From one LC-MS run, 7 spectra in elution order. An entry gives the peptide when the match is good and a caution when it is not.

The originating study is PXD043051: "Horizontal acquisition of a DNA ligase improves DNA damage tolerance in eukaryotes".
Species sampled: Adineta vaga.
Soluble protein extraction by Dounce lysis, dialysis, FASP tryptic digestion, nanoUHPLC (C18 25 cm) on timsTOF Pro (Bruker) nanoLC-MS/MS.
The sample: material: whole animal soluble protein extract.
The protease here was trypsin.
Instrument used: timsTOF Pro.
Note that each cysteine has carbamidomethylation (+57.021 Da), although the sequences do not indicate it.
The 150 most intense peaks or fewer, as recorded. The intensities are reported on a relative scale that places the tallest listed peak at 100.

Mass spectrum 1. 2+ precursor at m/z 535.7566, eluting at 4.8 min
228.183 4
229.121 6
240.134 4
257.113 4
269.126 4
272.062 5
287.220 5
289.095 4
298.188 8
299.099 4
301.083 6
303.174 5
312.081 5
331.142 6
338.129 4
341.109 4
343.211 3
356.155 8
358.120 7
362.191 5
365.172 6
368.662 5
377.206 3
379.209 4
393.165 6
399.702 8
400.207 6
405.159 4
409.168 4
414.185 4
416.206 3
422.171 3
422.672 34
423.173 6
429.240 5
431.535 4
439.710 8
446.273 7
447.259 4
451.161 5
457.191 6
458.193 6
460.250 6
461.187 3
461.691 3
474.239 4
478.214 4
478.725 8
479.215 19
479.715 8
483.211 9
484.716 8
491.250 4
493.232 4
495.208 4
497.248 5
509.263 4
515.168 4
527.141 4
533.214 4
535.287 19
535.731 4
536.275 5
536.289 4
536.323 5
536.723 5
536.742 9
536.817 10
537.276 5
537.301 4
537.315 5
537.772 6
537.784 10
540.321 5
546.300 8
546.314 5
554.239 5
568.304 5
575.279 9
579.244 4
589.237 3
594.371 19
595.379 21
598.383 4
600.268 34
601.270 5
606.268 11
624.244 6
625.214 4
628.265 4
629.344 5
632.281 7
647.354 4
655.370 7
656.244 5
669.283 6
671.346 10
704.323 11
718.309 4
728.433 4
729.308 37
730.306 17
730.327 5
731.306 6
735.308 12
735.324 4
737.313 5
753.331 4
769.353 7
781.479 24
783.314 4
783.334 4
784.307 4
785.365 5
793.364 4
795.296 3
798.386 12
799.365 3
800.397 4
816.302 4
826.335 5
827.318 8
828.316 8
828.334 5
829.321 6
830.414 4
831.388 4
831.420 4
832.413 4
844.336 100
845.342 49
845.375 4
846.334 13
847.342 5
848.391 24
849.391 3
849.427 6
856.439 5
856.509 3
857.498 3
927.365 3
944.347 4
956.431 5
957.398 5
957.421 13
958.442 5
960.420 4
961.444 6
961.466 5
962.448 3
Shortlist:
- LIDECHQR (0.90)
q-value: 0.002; Measured neutral mass: 1069.499 Da; Residues the ladder does not order: C5-H6, Q7-R8
Matched peaks: y2 = 303.174; y5-H2O^2 = 356.155; y6^2 = 422.672; y6^2 iso1 = 423.173; y7^2 = 479.215; y7^2 iso1 = 479.715; y4 = 600.268; y4 iso1 = 601.270; y5 = 729.308; y5 iso1 = 730.306; y5 iso2 = 731.306; y6-NH3 = 827.318; y6-NH3 iso1 = 828.316; y6-NH3 iso2 = 829.321; y6 = 844.336; y6 iso1 = 845.342; y7 = 957.421

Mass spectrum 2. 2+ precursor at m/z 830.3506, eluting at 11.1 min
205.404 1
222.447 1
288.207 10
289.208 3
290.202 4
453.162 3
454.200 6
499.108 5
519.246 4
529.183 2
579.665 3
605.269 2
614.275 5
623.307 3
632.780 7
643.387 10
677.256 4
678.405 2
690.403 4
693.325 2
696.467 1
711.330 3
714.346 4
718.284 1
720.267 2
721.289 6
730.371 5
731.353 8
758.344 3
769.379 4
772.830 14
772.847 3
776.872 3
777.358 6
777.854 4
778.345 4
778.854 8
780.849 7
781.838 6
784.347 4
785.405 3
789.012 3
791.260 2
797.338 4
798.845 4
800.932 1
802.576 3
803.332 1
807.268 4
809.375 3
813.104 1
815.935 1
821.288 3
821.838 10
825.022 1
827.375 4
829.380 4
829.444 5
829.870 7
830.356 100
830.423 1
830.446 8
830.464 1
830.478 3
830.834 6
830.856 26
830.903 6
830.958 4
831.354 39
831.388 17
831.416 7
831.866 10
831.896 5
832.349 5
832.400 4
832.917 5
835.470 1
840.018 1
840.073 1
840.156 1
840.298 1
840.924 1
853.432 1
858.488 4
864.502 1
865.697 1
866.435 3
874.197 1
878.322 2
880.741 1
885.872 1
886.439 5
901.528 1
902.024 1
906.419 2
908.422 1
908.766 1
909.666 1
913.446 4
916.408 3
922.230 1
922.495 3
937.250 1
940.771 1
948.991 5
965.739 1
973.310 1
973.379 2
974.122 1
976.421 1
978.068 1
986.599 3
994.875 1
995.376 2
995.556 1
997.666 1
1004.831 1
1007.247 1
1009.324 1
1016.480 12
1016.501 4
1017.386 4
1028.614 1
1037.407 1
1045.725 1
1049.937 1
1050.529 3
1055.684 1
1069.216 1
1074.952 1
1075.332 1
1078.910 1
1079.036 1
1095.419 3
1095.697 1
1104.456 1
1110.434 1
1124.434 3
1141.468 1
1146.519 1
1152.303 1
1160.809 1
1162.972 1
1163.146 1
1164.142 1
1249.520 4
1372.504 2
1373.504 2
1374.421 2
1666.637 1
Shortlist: no reliable match
Measured neutral mass: 1658.687 Da

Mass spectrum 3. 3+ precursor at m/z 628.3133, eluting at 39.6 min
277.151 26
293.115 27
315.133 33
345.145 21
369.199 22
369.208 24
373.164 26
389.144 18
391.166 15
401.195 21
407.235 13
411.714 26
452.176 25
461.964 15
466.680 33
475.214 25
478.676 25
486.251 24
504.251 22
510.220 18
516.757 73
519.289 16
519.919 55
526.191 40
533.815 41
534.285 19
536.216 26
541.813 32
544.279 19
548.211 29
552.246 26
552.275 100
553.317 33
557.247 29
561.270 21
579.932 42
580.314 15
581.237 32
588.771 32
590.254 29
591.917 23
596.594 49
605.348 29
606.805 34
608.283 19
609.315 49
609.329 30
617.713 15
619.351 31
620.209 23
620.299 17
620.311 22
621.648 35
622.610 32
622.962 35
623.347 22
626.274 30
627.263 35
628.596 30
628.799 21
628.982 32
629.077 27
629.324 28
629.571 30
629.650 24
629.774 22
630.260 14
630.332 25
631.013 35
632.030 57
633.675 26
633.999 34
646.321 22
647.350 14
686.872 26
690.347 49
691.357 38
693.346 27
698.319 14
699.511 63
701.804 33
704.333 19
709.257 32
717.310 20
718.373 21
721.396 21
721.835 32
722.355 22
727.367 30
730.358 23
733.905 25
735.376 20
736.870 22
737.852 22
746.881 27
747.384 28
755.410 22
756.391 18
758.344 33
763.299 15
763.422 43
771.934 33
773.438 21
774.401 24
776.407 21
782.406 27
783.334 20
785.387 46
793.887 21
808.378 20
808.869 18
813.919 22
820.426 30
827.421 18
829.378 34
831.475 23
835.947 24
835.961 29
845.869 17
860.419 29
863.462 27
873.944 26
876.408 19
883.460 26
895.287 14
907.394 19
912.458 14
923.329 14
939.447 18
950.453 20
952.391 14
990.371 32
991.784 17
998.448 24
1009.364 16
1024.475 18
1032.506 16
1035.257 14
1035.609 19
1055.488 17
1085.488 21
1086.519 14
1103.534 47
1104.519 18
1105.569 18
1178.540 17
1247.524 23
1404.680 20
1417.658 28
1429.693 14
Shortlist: none found
Measured neutral mass: 1881.918 Da

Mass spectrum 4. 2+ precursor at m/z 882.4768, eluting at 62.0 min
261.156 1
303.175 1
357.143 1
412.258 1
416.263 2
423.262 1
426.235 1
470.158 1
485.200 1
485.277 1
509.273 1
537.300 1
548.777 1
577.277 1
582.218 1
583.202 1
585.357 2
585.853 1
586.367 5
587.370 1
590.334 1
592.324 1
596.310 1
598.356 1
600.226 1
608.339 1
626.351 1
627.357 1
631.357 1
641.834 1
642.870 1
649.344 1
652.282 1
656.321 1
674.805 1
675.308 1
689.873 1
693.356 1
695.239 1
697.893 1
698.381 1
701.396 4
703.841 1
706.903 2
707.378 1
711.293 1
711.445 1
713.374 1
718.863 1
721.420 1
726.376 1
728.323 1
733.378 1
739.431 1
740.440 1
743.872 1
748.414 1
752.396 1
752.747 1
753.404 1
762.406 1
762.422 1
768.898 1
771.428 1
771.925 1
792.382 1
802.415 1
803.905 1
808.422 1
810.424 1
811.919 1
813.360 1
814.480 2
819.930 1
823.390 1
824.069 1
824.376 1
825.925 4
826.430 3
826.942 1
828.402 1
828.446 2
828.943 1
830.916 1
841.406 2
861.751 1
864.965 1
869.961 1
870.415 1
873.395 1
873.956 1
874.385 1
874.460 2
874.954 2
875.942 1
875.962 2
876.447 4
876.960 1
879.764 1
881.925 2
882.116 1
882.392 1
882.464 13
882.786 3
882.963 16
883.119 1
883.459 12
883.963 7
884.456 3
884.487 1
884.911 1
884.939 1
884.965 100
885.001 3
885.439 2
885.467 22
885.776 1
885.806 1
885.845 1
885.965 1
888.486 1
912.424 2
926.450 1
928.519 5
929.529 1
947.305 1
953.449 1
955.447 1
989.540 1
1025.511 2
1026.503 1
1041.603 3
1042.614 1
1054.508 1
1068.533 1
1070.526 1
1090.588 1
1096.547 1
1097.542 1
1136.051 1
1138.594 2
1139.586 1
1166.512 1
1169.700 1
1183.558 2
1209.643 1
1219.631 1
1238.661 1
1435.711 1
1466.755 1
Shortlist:
- LTQSPVIPSTNNSHLR (0.80)
Measured neutral mass: 1762.939 Da
Matched peaks: b5-H2O = 509.273; a6 = 598.356; b6-H2O = 608.339; b6 = 626.351; b6 iso1 = 627.357; a7 = 711.445; b7-H2O = 721.420; b7 = 739.431; y15^2 = 825.925; y15^2 iso1 = 826.430; prec-NH3^2 = 873.956; y9 = 1025.511; b11 = 1138.594; y11-H2O = 1219.631

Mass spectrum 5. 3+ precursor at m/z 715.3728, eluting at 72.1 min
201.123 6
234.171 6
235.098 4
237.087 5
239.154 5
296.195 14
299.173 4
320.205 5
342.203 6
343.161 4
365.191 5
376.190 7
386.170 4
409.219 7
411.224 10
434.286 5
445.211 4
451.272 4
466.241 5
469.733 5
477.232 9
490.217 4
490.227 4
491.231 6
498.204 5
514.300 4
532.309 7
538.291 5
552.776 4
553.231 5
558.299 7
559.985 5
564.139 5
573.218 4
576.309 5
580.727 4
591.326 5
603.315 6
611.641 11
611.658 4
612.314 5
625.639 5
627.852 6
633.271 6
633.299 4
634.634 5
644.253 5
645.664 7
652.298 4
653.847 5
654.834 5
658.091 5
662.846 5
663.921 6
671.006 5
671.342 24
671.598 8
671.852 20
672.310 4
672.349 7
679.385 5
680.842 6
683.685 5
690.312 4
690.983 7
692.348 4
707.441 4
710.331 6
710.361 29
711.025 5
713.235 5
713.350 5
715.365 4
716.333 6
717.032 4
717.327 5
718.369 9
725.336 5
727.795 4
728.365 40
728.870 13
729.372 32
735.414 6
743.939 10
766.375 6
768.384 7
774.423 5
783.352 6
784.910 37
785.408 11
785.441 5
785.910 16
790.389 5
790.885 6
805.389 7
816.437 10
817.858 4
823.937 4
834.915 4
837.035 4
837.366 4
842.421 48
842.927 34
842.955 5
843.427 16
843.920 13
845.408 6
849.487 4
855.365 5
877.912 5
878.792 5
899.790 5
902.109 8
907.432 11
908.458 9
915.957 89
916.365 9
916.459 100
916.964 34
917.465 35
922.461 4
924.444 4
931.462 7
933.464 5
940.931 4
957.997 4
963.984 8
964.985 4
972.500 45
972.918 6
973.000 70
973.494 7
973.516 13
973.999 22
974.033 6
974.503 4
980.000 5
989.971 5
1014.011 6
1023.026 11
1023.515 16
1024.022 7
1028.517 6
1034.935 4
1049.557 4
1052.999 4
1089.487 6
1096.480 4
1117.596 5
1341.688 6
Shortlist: no reliable match
Measured neutral mass: 2143.097 Da

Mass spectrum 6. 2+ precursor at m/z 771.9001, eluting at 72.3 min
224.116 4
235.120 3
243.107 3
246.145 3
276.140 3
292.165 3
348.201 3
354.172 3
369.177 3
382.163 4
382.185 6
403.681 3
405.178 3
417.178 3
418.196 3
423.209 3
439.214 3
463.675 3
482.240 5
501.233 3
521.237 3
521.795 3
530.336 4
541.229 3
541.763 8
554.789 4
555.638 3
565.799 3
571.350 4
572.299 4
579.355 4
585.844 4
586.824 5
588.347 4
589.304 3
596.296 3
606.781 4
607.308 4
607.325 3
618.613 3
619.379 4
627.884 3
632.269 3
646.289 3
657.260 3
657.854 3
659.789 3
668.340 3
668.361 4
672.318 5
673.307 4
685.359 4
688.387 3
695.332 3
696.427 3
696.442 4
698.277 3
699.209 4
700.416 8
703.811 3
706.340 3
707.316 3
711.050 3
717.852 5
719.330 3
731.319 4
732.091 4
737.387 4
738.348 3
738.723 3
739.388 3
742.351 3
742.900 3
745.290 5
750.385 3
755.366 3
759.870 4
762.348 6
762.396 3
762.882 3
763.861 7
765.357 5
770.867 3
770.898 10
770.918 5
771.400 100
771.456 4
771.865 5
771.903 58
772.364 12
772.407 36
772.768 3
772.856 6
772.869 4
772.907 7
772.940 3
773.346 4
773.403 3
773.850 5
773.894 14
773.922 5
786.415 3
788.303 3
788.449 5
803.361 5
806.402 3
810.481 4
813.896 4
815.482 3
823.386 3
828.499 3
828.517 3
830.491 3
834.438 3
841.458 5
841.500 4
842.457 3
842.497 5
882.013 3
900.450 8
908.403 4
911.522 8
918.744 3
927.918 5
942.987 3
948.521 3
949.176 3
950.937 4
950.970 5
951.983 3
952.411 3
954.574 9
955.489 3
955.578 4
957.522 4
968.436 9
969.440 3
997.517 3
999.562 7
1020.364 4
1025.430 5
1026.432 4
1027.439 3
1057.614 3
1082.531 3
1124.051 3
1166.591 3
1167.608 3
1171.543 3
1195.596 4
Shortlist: no peptide assigned
Measured neutral mass: 1541.786 Da

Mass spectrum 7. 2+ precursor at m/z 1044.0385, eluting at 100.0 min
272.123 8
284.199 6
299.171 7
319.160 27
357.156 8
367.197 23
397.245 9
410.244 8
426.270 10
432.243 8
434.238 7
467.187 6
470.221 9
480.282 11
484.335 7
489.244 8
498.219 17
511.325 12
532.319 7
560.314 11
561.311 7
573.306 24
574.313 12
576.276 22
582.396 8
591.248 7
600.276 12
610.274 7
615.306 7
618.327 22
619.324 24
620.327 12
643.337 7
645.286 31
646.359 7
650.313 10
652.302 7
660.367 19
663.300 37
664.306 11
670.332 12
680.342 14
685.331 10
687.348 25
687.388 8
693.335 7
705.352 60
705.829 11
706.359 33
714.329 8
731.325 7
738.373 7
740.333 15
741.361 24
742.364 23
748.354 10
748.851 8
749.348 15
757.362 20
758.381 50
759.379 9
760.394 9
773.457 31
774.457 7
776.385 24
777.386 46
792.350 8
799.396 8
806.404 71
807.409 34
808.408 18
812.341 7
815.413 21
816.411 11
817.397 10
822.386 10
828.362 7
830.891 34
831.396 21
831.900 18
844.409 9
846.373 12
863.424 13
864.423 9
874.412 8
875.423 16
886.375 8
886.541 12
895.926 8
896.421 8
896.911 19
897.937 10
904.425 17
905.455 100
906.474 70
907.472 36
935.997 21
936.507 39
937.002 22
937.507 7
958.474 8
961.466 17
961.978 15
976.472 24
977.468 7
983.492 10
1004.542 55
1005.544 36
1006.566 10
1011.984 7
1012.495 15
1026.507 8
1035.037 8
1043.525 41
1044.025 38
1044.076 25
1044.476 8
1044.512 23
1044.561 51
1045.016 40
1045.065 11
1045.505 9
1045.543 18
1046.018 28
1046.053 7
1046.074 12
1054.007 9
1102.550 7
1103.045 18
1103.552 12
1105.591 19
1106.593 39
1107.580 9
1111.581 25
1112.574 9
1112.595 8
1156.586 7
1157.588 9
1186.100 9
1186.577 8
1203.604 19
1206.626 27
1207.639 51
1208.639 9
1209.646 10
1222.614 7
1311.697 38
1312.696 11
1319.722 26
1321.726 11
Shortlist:
- TDPTTFISLGDFLAQLYGK (0.80)
Measured neutral mass: 2086.062 Da
Matched peaks: y3 = 367.197; y4 = 480.282; b5-H2O = 498.219; b6-H2O = 645.286; b6 = 663.300; b6 iso1 = 664.306; b7-H2O = 758.381; b7-H2O iso1 = 759.379; b7 = 776.385; b8 = 863.424; b8 iso1 = 864.423; y17^2 = 935.997; prec-H2O^2 = 1035.037; y10 = 1111.581; y10 iso1 = 1112.574; y11-NH3 = 1207.639; y11-NH3 iso1 = 1208.639; y11-NH3 iso2 = 1209.646; y12 = 1311.697; y12 iso1 = 1312.696